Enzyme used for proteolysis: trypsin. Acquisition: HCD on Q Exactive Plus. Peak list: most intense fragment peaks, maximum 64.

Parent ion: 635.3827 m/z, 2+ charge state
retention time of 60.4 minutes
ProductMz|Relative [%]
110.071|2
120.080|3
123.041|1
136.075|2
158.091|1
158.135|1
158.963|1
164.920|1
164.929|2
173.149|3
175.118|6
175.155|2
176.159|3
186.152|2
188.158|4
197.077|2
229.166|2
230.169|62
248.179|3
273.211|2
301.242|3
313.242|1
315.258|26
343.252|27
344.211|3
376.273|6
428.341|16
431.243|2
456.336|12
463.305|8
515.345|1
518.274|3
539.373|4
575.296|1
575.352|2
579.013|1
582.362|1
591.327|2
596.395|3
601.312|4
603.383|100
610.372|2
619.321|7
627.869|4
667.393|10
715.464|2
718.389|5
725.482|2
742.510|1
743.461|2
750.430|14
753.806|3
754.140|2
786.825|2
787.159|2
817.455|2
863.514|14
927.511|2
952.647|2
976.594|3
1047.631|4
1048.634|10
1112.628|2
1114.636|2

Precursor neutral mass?
The neutral mass is 1268.751 Da, from (m/z − 1.00728) × 2.

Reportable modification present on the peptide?
Yes. Mods: a TMT 6/10/11-plex tag on the N-terminus, oxidation on M3 and a TMT 6/10/11-plex tag on K7.

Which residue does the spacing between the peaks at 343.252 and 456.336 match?
Spacing 113.084 -> leucine or isoleucine (L/I), residue mass 113.084.

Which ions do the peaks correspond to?
120.080 = immonium F; 230.169 = cleaved tag; 315.258 = a1; 343.252 = b1; 376.273 = y1; 428.341 = a2; 456.336 = b2; 463.305 = y2; 539.373 = b3-CH4SO; 596.395 = b4-CH4SO; 603.383 = p-CH4SO^2+; 610.372 = y3; 667.393 = y4; 743.461 = b5-CH4SO; 750.430 = y5-CH4SO; 863.514 = y6-CH4SO; 927.511 = y6

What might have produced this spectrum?
1) (+229.16)-IIM(+15.99)GFSK(+229.16), probability 0.99

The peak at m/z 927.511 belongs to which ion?
The peak at m/z 927.511 is the ion y6, which here means the last 6 residues (IMGFSK), charge 1+.

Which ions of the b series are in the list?
b1 and b2.

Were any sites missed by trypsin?
No missed cleavages.